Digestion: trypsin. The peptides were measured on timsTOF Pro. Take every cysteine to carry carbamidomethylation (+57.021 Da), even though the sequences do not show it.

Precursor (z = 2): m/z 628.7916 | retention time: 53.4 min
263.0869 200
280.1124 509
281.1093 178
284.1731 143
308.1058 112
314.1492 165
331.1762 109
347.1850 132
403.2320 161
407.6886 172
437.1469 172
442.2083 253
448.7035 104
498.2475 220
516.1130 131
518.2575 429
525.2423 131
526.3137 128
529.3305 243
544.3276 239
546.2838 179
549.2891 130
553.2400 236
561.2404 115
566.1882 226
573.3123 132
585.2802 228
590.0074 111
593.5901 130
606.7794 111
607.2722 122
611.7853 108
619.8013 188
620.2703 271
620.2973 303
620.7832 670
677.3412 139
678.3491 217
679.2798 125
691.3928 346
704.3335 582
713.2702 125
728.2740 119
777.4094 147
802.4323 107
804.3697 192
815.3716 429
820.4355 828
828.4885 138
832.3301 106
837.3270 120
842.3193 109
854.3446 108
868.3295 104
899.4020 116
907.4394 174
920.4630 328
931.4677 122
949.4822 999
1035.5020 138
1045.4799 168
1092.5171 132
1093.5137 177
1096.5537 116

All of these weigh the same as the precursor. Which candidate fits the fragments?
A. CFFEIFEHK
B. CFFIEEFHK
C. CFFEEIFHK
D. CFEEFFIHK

CFEEFFIHK, listed as D. Looking at matched b and y ions, we get 4 for A, 4 for B, 6 for C and 10 for D.

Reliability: 99%
Fragment assignments:
y2	284.1731
y4	544.3276
y5	691.3928
y6	820.4355
y7	949.4822
y8	1096.5537
b2	308.1058
b3	437.1469
b4	566.1882
b5	713.2702
y4-18	526.3137
y6-18	802.4323
y7-18	931.4677
b6-18	842.3193
a2	280.1124
prec-17^2	620.2703